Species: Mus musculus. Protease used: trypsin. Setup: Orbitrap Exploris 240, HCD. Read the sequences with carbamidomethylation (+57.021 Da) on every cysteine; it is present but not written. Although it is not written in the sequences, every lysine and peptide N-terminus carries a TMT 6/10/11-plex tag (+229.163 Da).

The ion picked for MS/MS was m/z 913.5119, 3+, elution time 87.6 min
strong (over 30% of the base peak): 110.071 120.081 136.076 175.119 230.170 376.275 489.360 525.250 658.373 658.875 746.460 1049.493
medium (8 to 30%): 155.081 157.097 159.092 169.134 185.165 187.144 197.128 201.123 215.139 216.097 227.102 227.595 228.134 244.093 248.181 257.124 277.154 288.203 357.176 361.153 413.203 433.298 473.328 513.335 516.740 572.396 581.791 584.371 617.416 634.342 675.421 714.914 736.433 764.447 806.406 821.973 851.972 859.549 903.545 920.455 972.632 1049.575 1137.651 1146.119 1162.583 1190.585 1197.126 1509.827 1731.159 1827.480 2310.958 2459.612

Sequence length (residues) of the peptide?
Residue count: 20.

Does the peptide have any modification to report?
No.

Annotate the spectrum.
376.275 (y1), 489.360 (y2), 617.416 (y3), 746.460 (y4), 859.549 (y5), 972.632 (y6), 806.406 (b6), 920.455 (b7), 1049.493 (b8), 1162.583 (b9), 357.176 (internal NEI), 136.076 (imm. Y), 230.170 (cleaved tag)

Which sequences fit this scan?
1. TTGSTENEILTVQYLLEQIK - very strong